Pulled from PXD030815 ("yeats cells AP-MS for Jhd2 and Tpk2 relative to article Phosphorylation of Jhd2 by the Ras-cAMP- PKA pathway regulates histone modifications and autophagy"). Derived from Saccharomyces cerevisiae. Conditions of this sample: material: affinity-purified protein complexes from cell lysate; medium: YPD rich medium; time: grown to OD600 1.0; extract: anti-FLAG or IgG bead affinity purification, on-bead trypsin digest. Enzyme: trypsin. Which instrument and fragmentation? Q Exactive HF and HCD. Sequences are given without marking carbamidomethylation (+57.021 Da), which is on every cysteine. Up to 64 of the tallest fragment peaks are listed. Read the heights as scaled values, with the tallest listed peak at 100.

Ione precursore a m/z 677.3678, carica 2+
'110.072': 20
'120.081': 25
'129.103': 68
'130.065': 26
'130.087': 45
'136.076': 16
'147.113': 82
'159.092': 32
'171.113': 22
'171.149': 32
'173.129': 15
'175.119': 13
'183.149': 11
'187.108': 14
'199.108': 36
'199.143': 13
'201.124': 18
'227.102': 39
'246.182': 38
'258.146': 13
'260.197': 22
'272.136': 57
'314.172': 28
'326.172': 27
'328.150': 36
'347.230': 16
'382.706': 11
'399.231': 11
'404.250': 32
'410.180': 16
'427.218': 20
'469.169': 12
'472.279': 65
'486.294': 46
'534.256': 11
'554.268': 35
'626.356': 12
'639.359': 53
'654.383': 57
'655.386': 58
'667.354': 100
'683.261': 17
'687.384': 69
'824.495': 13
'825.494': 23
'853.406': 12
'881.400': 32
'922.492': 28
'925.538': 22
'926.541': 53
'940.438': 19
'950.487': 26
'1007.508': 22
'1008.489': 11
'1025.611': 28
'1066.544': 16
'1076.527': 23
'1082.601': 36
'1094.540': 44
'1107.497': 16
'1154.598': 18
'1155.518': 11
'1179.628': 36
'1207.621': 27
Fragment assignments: 129.103 (y1-H2O), 130.087 (y1-NH3), 147.113 (y1), 159.092 (Imm-W), 258.146 (GSL internal), 260.197 (y2), 272.136 (b2), 347.230 (y3), 382.706 (b7++), 404.250 (y4), 554.268 (b5), 639.359 (a6), 667.354 (b6), 687.384 (y6), 922.492 (a8), 950.487 (b8), 1007.508 (b9), 1066.544 (a10), 1076.527 (b10-H2O), 1082.601 (y10), 1094.540 (b10), 1179.628 (y11-H2O), 1207.621 (b11)
Assignment: RDPANLPWGSLK, probability 0.99
Mods: none
Molecular formula: C61H96N18O17
Precursor error: +0.7 ppm
Intensity explained: 47%
Bonds covered: 8 of 11
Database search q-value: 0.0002